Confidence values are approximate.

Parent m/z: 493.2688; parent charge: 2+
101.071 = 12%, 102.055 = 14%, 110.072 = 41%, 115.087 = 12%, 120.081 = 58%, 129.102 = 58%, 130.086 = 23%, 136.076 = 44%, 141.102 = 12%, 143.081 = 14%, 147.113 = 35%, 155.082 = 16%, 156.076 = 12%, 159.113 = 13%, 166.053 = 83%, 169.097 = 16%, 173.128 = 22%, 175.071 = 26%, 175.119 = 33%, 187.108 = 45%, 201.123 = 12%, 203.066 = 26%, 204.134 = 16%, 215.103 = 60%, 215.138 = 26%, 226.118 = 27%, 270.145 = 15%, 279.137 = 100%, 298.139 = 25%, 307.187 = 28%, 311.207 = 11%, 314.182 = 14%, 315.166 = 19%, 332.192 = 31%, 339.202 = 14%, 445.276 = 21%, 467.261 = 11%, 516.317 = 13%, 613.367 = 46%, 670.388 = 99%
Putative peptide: DSIGPALQGK (99%)
PTMs: none; Theoretical neutral mass: 984.5240 Da; Precursor mass error: -1.0 ppm; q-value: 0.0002; Protein match: ATP-dependent RNA helicase (cg5800, Q9VX34); Location: 101-110; Species: Drosophila melanogaster; Neutral mass: 984.523 Da; Stretches of unproven order: D1-S2
Peak labels:
101.071 = 12% (imm(Q)), 102.055 = 14% (unassigned), 110.072 = 41% (unassigned), 115.087 = 12% (unassigned), 120.081 = 58% (unassigned), 129.102 = 58% (y(1)-H2O), 130.086 = 23% (y(1)-NH3), 136.076 = 44% (unassigned), 141.102 = 12% (unassigned), 143.081 = 14% (unassigned), 147.113 = 35% (y(1)), 155.082 = 16% (unassigned), 156.076 = 12% (unassigned), 159.113 = 13% (unassigned), 166.053 = 83% (unassigned), 169.097 = 16% (unassigned), 173.128 = 22% (unassigned), 175.071 = 26% (a(2)), 175.119 = 33% (unassigned), 187.108 = 45% (y(2)-NH3), 201.123 = 12% (unassigned), 203.066 = 26% (b(2)), 204.134 = 16% (y(2)), 215.103 = 60% (unassigned), 215.138 = 26% (unassigned), 226.118 = 27% (GPA internal), 270.145 = 15% (unassigned), 279.137 = 100% (unassigned), 298.139 = 25% (b(3)-H2O), 307.187 = 28% (y(6)++), 311.207 = 11% (unassigned), 314.182 = 14% (y(3)-H2O), 315.166 = 19% (y(3)-NH3), 332.192 = 31% (y(3)), 339.202 = 14% (IGPA internal), 445.276 = 21% (y(4)), 467.261 = 11% (PALQG internal), 516.317 = 13% (y(5)), 613.367 = 46% (y(6)), 670.388 = 99% (y(7))

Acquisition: The analysed material came from Drosophila melanogaster. Proteolysis: trypsin. For these measurements the instrument was Q Exactive and fragmentation was done by HCD.